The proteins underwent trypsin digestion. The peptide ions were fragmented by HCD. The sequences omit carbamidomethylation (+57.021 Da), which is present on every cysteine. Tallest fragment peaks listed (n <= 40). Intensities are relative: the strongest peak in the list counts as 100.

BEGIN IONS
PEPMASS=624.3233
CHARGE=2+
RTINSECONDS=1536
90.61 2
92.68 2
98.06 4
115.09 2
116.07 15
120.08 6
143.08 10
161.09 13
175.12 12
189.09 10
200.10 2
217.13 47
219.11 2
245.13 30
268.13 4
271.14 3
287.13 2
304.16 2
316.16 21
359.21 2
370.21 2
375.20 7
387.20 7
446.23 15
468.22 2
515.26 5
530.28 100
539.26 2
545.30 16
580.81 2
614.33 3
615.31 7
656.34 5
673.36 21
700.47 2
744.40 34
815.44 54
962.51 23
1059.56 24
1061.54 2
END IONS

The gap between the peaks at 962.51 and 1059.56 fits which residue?
The residue mass of proline (P) is 97.05, which matches the gap of 97.05.

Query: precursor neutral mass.
Taking the proton mass 1.00728 off the m/z and then multiplying by 2 gives 1246.632 Da.

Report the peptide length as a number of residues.
A total of 12 residues.

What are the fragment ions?
y1 +R = 175.12 | y2 +E = 304.16 | y3 +A = 375.20 | y4 +A = 446.23 | y5 +V = 545.30 | y6 +Q = 673.36 | y7 +A = 744.40 | y8 +A = 815.44 | y9 +F = 962.51 | y10 +P = 1059.56 | y10++ = 530.28 | y11++ +T = 580.81 | b2 +ST = 189.09 | y2-NH3 = 287.13 | y6-NH3 = 656.34 | b3-H2O = 268.13 | a2 = 161.09 | parent-H2O++ = 615.31 | internal AA-CO = 115.09 | internal AA = 143.08 | internal AQ = 200.10 | internal PF-CO = 217.13 | internal FA = 219.11 | internal PF = 245.13 | internal AAQ = 271.14 | internal PFA = 316.16 | internal AAQV = 370.21 | internal PFAA = 387.20 | internal PFAAQ = 515.26 | internal PFAAQV = 614.33 | imm(F) = 120.08

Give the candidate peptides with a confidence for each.
- STPFAAQVAAER (confidence 99%)

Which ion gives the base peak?
The peak at m/z 530.28 is y10++: the last 10 residues (PFAAQVAAER), charge 2+.

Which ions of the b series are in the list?
b2.